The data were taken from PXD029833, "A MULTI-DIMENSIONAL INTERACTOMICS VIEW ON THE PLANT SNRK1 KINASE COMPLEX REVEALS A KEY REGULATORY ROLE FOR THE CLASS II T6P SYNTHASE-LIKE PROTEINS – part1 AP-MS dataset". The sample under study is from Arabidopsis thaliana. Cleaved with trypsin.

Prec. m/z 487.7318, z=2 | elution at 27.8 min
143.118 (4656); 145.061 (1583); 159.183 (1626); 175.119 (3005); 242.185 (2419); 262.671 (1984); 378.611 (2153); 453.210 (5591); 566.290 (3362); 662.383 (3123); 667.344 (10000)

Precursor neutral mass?
973.449 Da. Working: subtract the proton mass 1.00728 from the m/z, then multiply by 2.

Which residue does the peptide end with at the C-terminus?
Arginine, symbol R.

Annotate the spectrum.
175.119 is y1+ +R | 453.210 is y3+ +YD | 566.290 is y4+ +L | 667.344 is y5+ +T | 145.061 is b2+ +SG

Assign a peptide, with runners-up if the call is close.
- SGYTLYDR: confident, 99%

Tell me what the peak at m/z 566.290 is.
The ion y4+ accounts for m/z 566.290: the last 4 residues (LYDR), charge 1+.

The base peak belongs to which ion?
The m/z 667.344 peak is y5+, meaning the last 5 residues (TLYDR), charge 1+.

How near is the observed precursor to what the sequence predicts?
Calculation gives m/z 487.7325, hence an error of -1.5 ppm.

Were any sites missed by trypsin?
There are none.